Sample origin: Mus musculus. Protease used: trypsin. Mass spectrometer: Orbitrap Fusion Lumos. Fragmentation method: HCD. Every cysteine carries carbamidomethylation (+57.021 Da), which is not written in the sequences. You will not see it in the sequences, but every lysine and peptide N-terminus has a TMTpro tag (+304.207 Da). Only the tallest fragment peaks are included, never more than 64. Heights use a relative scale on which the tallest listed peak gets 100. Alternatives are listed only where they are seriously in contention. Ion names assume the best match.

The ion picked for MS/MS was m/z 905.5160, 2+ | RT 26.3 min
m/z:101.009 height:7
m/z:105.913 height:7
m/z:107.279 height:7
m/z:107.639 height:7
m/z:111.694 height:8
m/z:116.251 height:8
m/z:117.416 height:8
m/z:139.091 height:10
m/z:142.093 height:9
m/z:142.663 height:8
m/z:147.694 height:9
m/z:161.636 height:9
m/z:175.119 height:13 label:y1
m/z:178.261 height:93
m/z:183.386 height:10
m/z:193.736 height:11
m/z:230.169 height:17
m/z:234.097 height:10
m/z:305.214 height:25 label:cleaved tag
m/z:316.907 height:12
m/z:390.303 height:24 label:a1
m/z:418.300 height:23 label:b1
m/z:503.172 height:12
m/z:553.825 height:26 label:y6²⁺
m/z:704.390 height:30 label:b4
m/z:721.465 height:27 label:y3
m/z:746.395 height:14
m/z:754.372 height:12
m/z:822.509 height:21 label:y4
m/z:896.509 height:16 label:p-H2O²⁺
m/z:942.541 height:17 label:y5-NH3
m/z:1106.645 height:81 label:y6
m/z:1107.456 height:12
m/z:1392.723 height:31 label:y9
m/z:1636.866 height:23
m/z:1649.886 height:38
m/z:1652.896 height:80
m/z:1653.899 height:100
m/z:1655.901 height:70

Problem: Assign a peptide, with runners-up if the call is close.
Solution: LGNDFHTNKR [confident]

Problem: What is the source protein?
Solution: Small ribosomal subunit protein eS17 (Rps17, P63276), residues 24 to 33.

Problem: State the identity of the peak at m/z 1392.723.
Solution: That's y9 at m/z 1392.723, in other words the last 9 residues (GNDFHTNKR), charge 1+.